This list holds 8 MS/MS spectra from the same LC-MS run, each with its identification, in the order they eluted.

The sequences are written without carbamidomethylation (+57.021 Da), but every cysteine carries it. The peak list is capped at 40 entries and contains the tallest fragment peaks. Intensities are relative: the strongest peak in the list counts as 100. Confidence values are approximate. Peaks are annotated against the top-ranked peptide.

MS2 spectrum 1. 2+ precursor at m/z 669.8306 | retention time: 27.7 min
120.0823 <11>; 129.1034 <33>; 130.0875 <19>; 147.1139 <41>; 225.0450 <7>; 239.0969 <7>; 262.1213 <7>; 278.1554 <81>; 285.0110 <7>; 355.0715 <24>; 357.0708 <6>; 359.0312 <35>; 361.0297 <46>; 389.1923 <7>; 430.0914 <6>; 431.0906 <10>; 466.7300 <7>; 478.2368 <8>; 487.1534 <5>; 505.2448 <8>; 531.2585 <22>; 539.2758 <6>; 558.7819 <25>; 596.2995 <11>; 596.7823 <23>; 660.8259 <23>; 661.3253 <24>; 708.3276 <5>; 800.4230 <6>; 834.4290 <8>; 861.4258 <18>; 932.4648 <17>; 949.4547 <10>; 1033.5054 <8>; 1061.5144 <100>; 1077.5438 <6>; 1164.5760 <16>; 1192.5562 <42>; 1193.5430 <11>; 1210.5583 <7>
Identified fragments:
m/z 147.1139: y1
m/z 278.1554: y2
m/z 478.2368: y4
m/z 834.4290: y7
m/z 949.4547: y8
m/z 1077.5438: y9
m/z 539.2758: y9++
m/z 596.2995: y10++
m/z 262.1213: b2
m/z 505.2448: b4
m/z 861.4258: b7
m/z 932.4648: b8
m/z 466.7300: b8++
m/z 1061.5144: b9
m/z 531.2585: b9++
m/z 1192.5562: b10
m/z 596.7823: b10++
m/z 129.1034: y1-H2O
m/z 130.0875: y1-NH3
m/z 389.1923: y3-H2O
m/z 660.8259: precursor-H2O++
m/z 661.3253: precursor-NH3++
m/z 120.0823: imm(F)
ID: FNKDRAEAEMK
Estimated confidence: confident, 99%
Precursor mass error: +5.1 ppm; Bonds covered: 8 of 10; Order not fixed by the main ion series: R5-E7

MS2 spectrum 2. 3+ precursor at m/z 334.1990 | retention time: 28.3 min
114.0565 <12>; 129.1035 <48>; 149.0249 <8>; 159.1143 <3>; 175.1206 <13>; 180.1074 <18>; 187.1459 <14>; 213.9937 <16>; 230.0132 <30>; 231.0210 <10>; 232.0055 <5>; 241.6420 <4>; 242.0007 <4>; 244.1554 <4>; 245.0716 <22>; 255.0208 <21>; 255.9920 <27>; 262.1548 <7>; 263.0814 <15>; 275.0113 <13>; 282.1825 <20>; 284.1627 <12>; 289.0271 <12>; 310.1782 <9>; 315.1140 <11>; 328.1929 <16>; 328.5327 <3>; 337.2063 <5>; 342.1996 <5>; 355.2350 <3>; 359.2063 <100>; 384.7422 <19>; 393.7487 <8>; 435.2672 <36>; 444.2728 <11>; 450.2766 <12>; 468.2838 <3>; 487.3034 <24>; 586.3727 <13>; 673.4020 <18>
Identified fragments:
m/z 175.1206: y1
m/z 262.1548: y2
m/z 359.2063: y3
m/z 180.1074: y3++
m/z 487.3034: y4
m/z 244.1554: y4++
m/z 586.3727: y5
m/z 673.4020: y6
m/z 337.2063: y6++
m/z 393.7487: y7++
m/z 444.2728: y8++
m/z 114.0565: b1
m/z 328.1929: b3
m/z 384.7422: y7-H2O++
m/z 435.2672: y8-H2O++
m/z 310.1782: b3-H2O
ID: (ac)-ATLSVKPSR
Estimated confidence: confident, 99%
Precursor mass error: +3.9 ppm; Bonds covered: 8 of 8; Order not fixed by the main ion series: none

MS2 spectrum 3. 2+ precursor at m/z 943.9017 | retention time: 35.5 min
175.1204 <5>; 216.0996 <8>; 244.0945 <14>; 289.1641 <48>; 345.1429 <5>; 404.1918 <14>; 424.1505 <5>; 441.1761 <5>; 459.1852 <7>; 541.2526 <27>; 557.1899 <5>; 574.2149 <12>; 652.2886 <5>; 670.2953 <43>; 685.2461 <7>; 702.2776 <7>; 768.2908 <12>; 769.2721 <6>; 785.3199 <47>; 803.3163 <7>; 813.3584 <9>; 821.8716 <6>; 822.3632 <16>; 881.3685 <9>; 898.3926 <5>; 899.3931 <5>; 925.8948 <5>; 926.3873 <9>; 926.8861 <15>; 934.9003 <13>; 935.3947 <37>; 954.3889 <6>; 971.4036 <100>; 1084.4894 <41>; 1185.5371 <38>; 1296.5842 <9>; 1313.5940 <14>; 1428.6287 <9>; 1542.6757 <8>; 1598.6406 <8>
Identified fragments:
m/z 175.1204: y1
m/z 289.1641: y2
m/z 404.1918: y3
m/z 541.2526: y4
m/z 670.2953: y5
m/z 785.3199: y6
m/z 971.4036: y7
m/z 1084.4894: y8
m/z 1185.5371: y9
m/z 1313.5940: y10
m/z 1428.6287: y11
m/z 1542.6757: y12
m/z 822.3632: y13++
m/z 244.0945: b2
m/z 345.1429: b3
m/z 459.1852: b4
m/z 574.2149: b5
m/z 702.2776: b6
m/z 803.3163: b7
m/z 1598.6406: b13
m/z 652.2886: y5-H2O
m/z 768.2908: y6-NH3
m/z 813.3584: y13-H2O++
m/z 441.1761: b4-H2O
m/z 557.1899: b5-NH3
m/z 685.2461: b6-NH3
m/z 898.3926: b8-H2O
m/z 216.0996: a2
m/z 934.9003: precursor-H2O++
m/z 935.3947: precursor-NH3++
m/z 899.3931: b8-H2O 13C
ID: NETNN(deam)QTIWDEHDNR
Estimated confidence: confident, 99%
Precursor mass error: +3.3 ppm; Bonds covered: 13 of 14; Order not fixed by the main ion series: N1-E2

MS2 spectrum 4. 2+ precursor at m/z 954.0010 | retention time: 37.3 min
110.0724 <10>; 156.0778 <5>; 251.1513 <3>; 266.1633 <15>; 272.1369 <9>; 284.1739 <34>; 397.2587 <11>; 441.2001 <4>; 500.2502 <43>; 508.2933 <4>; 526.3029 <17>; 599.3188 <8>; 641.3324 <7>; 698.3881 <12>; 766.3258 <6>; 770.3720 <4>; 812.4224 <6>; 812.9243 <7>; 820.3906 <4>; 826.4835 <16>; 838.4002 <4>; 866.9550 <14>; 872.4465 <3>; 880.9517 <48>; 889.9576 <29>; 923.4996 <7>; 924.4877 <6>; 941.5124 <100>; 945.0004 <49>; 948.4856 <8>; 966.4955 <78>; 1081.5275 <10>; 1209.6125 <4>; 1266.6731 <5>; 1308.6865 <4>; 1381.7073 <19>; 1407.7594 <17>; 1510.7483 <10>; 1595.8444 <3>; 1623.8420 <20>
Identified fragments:
m/z 284.1739: y2
m/z 397.2587: y3
m/z 526.3029: y4
m/z 641.3324: y5
m/z 770.3720: y6
m/z 966.4955: y8
m/z 1081.5275: y9
m/z 1209.6125: y10
m/z 1308.6865: y11
m/z 1407.7594: y12
m/z 272.1369: b2
m/z 500.2502: b4
m/z 599.3188: b5
m/z 698.3881: b6
m/z 826.4835: b7
m/z 941.5124: b8
m/z 1266.6731: b11
m/z 1381.7073: b12
m/z 1510.7483: b13
m/z 1623.8420: b14
m/z 812.4224: b14++
m/z 880.9517: b15++
m/z 266.1633: y2-H2O
m/z 508.2933: y4-H2O
m/z 948.4856: y8-H2O
m/z 866.9550: y15-H2O++
m/z 923.4996: b8-H2O
m/z 924.4877: b8-NH3
m/z 1595.8444: a14
m/z 945.0004: precursor-H2O++
m/z 251.1513: LH internal
m/z 441.2001: DPVE internal
m/z 110.0724: imm(H)
m/z 812.9243: b14++ 13C
ID: RDIDVVKDPVEDELHK
Estimated confidence: confident, 99%
Precursor mass error: +4.1 ppm; Bonds covered: 12 of 15; Order not fixed by the main ion series: R1-D2, I3-D4, P9-V10

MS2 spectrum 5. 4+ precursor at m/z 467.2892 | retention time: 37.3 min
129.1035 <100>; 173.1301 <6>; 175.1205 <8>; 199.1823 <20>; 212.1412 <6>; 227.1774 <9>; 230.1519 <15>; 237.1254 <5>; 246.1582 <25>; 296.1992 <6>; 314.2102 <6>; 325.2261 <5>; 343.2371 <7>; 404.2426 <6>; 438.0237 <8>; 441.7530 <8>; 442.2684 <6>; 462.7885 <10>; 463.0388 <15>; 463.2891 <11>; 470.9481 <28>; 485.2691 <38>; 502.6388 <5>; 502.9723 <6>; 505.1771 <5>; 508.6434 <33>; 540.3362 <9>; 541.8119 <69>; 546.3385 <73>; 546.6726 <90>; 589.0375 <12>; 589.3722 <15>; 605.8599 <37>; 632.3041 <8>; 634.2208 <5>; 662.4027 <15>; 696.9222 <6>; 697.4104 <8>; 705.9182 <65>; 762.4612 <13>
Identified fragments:
m/z 175.1205: y1
m/z 246.1582: y2
m/z 441.7530: y7++
m/z 485.2691: y8++
m/z 541.8119: y9++
m/z 605.8599: y10++
m/z 404.2426: y10+++
m/z 662.4027: y11++
m/z 705.9182: y12++
m/z 470.9481: y12+++
m/z 762.4612: y13++
m/z 508.6434: y13+++
m/z 546.3385: y14+++
m/z 589.0375: y15+++
m/z 230.1519: b2
m/z 343.2371: b3
m/z 697.4104: y12-NH3++
m/z 212.1412: b2-H2O
m/z 325.2261: b3-H2O
m/z 462.7885: precursor-H2O++++
m/z 463.0388: precursor-NH3++++
m/z 199.1823: LL-CO internal
m/z 227.1774: LL internal
m/z 296.1992: LLS-H2O internal
m/z 314.2102: LLS internal
m/z 463.2891: precursor-NH3++++ 13C
m/z 546.6726: y14+++ 13C
m/z 589.3722: y15+++ 13C
ID: TKLLSLKLSHTRLEAR
Estimated confidence: confident, 99%
Precursor mass error: +3.5 ppm; Bonds covered: 11 of 15; Order not fixed by the main ion series: H10-E14

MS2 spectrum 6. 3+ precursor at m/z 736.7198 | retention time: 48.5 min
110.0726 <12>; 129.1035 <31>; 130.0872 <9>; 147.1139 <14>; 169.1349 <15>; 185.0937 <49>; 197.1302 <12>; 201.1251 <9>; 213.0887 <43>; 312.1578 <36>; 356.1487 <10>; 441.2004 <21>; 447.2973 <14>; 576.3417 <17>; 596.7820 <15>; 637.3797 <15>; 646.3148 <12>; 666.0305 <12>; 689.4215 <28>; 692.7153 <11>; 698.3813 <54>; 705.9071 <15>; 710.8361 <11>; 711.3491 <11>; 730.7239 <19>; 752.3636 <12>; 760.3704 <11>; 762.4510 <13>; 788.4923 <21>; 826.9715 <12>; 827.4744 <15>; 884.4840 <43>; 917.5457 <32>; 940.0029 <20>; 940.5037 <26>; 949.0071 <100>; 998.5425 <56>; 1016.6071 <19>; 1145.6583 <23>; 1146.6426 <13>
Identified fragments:
m/z 147.1139: y1
m/z 447.2973: y4
m/z 576.3417: y5
m/z 689.4215: y6
m/z 788.4923: y7
m/z 917.5457: y8
m/z 1016.6071: y9
m/z 1145.6583: y10
m/z 637.3797: y11++
m/z 705.9071: y12++
m/z 762.4510: y13++
m/z 826.9715: y14++
m/z 884.4840: y15++
m/z 949.0071: y16++
m/z 998.5425: y17++
m/z 666.0305: y17+++
m/z 698.3813: y18+++
m/z 213.0887: b2
m/z 312.1578: b3
m/z 441.2004: b4
m/z 596.7820: b10++
m/z 646.3148: b11++
m/z 710.8361: b12++
m/z 760.3704: b13++
m/z 129.1035: y1-H2O
m/z 130.0872: y1-NH3
m/z 940.0029: y16-H2O++
m/z 940.5037: y16-NH3++
m/z 185.0937: a2
m/z 730.7239: precursor-H2O+++
m/z 169.1349: PV-CO internal
m/z 197.1302: PV internal
m/z 110.0726: imm(H)
m/z 827.4744: y14++ 13C
ID: DPVEDELHKEVEVIEATKK
Estimated confidence: confident, 99%
Precursor mass error: +2.5 ppm; Bonds covered: 16 of 18; Order not fixed by the main ion series: A16-K18

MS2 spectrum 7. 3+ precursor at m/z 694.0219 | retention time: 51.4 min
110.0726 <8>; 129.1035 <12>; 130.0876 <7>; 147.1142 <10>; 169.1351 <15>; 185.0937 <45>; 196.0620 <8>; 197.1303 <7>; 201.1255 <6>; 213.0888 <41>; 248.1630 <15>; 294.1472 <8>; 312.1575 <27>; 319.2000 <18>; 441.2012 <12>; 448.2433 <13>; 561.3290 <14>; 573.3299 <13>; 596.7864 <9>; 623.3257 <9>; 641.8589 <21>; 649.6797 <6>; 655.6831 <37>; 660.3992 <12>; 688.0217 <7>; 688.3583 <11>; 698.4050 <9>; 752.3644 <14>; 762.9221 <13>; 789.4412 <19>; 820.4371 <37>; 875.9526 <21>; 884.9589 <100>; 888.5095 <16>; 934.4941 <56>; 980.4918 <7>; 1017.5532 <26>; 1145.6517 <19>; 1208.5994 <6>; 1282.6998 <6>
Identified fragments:
m/z 147.1142: y1
m/z 248.1630: y2
m/z 319.2000: y3
m/z 448.2433: y4
m/z 561.3290: y5
m/z 660.3992: y6
m/z 789.4412: y7
m/z 888.5095: y8
m/z 1017.5532: y9
m/z 1145.6517: y10
m/z 573.3299: y10++
m/z 1282.6998: y11
m/z 641.8589: y11++
m/z 698.4050: y12++
m/z 762.9221: y13++
m/z 820.4371: y14++
m/z 884.9589: y15++
m/z 934.4941: y16++
m/z 655.6831: y17+++
m/z 213.0888: b2
m/z 312.1575: b3
m/z 441.2012: b4
m/z 596.7864: b10++
m/z 129.1035: y1-H2O
m/z 130.0876: y1-NH3
m/z 875.9526: y15-H2O++
m/z 294.1472: b3-H2O
m/z 185.0937: a2
m/z 688.0217: precursor-H2O+++
m/z 169.1351: PV-CO internal
m/z 197.1303: PV internal
m/z 110.0726: imm(H)
m/z 688.3583: precursor-H2O+++ 13C
ID: DPVEDELHKEVEVIEATK
Estimated confidence: confident, 99%
Precursor mass error: +3.2 ppm; Bonds covered: 17 of 17; Order not fixed by the main ion series: none

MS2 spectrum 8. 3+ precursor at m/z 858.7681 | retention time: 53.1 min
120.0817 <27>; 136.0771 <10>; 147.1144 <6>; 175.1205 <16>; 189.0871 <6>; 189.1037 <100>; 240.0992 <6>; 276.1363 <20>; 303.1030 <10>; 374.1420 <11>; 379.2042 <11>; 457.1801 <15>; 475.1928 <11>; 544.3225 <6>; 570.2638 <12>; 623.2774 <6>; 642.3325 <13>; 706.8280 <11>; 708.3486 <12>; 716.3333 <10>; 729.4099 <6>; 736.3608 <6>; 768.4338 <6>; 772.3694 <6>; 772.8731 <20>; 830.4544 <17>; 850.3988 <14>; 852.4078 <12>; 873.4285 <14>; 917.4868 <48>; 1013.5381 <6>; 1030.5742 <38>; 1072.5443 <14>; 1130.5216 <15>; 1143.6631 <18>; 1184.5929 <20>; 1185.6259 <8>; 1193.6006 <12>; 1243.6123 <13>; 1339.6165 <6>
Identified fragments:
m/z 175.1205: y1
m/z 544.3225: y4
m/z 729.4099: y6
m/z 830.4544: y7
m/z 917.4868: y8
m/z 1030.5742: y9
m/z 1143.6631: y10
m/z 1072.5443: y18++
m/z 716.3333: b11++
m/z 772.8731: b12++
m/z 1013.5381: y9-NH3
m/z 1184.5929: y20-NH3++
m/z 189.0871: ST internal
m/z 120.0817: imm(F)
m/z 136.0771: imm(Y)
ID: (ac)-FQLPDWHTNSYLLSTNAQLQR
Estimated confidence: fairly confident, 90%
Precursor mass error: +6.3 ppm; Bonds covered: 8 of 20; Order not fixed by the main ion series: F1-L3, P4-Y11, N16-A17, Q18-Q20

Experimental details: Organism(s): Homo sapiens. Digested with trypsin. Fragmentation type: HCD.